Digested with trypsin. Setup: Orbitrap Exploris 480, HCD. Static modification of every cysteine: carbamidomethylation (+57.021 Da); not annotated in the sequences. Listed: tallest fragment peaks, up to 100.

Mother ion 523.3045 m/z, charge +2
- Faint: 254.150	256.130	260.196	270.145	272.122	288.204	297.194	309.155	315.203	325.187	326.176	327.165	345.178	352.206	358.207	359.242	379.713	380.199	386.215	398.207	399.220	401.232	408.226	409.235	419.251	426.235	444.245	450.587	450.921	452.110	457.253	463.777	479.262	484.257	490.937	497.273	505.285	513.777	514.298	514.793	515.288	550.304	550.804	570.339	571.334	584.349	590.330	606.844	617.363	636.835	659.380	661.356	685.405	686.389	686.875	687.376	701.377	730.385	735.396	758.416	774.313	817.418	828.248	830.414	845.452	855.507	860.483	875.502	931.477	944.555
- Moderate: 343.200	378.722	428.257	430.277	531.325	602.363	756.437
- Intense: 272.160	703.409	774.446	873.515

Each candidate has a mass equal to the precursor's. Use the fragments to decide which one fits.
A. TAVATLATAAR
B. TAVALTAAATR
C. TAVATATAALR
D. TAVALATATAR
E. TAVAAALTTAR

Result: C, TAVATATAALR. Matched b and y ions per candidate: 9 for A, 8 for B, 15 for C, 8 for D and 7 for E.

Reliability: 99%
Peaks accounted for:
774.446	y8
703.409	y7
873.515	y9
272.160	b3
602.363	y6
531.325	y5
343.200	b4
428.257	y9-H2O²⁺
756.437	y8-H2O
378.722	y8-H2O²⁺
430.277	y4
514.298	parent-H2O²⁺
855.507	y9-H2O
359.242	y3
254.150	b3-H2O
426.235	b5-H2O
325.187	b4-H2O
497.273	b6-H2O
685.405	y7-H2O
514.793	parent-NH3²⁺
686.389	y7-NH3
345.178	internal ATAT
444.245	b5
687.376	b8
288.204	y2
315.203	a4
944.555	y10
352.206	y7²⁺
515.288	b6
584.349	y6-H2O
463.777	y10-H2O²⁺